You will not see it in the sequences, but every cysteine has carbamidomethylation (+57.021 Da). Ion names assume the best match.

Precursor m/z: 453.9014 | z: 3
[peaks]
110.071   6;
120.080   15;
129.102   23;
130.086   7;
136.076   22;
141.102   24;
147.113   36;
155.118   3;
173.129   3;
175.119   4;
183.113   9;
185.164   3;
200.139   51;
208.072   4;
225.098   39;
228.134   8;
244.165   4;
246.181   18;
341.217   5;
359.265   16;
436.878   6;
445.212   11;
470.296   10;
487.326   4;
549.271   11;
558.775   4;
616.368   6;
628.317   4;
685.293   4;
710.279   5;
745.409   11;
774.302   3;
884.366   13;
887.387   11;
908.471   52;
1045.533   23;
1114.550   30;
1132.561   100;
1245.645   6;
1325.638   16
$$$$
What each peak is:
147.11 y1
246.18 y2
359.27 y3
487.33 y4
244.17 y4 2+
616.37 y5
745.41 y6
908.47 y7
1045.53 y8
1132.56 y9
1245.65 y10
228.13 b2
129.10 y1-H2O
130.09 y1-NH3
470.30 y4-NH3
1114.55 y9-H2O
200.14 a2
225.10 internal SH
341.22 internal QLV
110.07 imm(H)
136.08 imm(Y)
Match: NISHYEEQLVK
How sure: 0.99
Elemental formula: C60H94N16O20
Bond coverage: 10 of 10
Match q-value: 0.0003

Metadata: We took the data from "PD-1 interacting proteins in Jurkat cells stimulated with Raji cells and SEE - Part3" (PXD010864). This sample is of Homo sapiens origin. Recorded for this sample: strain: Jurkat T cells with Raji B cells; material: cell lysate; extract: Strep-Tactin affinity purification of PD-1 complexes. Proteolysis: trypsin. Acquired on Orbitrap Fusion Lumos. Fragments with a clear isotope pattern were recalculated as singly charged ions.